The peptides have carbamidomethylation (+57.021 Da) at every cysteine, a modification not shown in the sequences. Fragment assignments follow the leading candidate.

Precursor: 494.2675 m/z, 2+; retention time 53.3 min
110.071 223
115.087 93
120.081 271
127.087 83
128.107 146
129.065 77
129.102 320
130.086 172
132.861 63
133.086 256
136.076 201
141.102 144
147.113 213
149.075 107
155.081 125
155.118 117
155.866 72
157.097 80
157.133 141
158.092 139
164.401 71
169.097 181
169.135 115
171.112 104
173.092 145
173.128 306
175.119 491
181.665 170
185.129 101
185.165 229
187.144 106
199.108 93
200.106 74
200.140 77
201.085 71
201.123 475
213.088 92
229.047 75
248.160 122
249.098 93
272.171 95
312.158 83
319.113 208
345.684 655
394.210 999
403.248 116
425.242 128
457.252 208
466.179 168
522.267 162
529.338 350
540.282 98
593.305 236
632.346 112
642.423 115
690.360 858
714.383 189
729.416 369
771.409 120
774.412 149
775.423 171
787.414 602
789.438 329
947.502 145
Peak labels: y1 = 175.12 | y4 = 522.27 | y5 = 593.31 | y6 = 690.36 | y6^2+ = 345.68 | y7 = 787.41 | y7^2+ = 394.21 | b2 = 201.12 | y1-NH3 = 158.09 | a2 = 173.13 | internal PA-CO = 141.10 | internal PA = 169.10 | internal TP-CO = 171.11 | internal TP = 199.11 | immonium F = 120.08
Plausible peptides:
1) VTPPAAFER: very strong
Molecular formula: C45H70N12O13; Error: +1.9 ppm; Intensity explained: 44%; Protein match: Probable PhiRv2 prophage protein (Rv2652c, P71949); Location: 75-83; Neutral mass: 986.520 Da; Residues whose order the peaks leave open: V1-T2, A6-E8

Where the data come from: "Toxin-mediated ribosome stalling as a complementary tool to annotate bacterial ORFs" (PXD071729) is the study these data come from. Sample organism: Mycobacterium tuberculosis H37Rv. The digest was prepared with trypsin. Instrument for these spectra: Orbitrap Eclipse.